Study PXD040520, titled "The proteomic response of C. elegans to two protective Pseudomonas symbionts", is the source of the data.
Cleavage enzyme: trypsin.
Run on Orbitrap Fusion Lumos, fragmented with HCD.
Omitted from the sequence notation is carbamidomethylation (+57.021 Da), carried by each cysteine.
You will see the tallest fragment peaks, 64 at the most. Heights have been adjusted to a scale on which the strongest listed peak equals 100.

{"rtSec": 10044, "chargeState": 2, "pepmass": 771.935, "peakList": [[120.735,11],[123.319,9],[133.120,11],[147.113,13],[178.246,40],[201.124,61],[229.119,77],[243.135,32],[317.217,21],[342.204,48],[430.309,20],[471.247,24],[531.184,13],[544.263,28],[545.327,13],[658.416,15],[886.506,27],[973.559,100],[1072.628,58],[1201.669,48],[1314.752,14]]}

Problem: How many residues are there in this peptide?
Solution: The peptide has 14 residues.

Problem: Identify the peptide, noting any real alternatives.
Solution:
  DLLEVSDILDIAVK [99%]

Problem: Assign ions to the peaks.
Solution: y(1) at 147.113; a(2) at 201.124; b(2) at 229.119; LE internal at 243.135; y(3) at 317.217; b(3) at 342.204; y(4) at 430.309; b(4) at 471.247; y(5) at 545.327; y(6) at 658.416; y(9) at 973.559; y(10) at 1072.628; y(11) at 1201.669; y(12) at 1314.752

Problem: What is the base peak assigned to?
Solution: The annotation at m/z 973.559 is y(9), which stands for the last 9 residues (SDILDIAVK), charge 1+.

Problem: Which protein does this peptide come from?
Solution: GrpE protein homolog, mitochondrial (C34C12.8, Q18421), residues 129 to 142.